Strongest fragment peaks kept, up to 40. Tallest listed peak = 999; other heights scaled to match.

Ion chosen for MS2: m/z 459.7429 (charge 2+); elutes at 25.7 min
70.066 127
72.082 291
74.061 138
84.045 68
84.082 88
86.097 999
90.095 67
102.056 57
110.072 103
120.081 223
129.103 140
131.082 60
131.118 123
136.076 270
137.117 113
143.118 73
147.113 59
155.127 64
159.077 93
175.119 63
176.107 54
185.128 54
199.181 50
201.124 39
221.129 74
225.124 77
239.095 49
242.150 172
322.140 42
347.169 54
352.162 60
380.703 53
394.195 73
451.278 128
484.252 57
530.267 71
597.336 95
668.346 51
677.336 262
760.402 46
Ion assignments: y1 +K(+8) 155.127, y5 530.267, y6 +F 677.336, b2 +IQ 242.150, y1-18 137.117, y7-18^2 394.195, b2-17 225.124, int(FSS) 322.140, imm. Q-17 84.045, imm. L/I 86.097, imm. F 120.081
What it could be:
1) IQFSSSNK(+8)	toss-up, 55%

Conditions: The sample was obtained from Drosophila melanogaster. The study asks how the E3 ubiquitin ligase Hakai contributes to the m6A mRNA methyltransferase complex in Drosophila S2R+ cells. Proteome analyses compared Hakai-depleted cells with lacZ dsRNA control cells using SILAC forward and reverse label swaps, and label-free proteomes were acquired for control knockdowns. Sample details: strain: S2R+; material: cells; silac mix: Hakai knockdown (heavy) vs lacZ control knockdown (light), forward. Digestion of the proteins employed trypsin. The instrument was Q Exactive Plus, and the fragmentation method was HCD.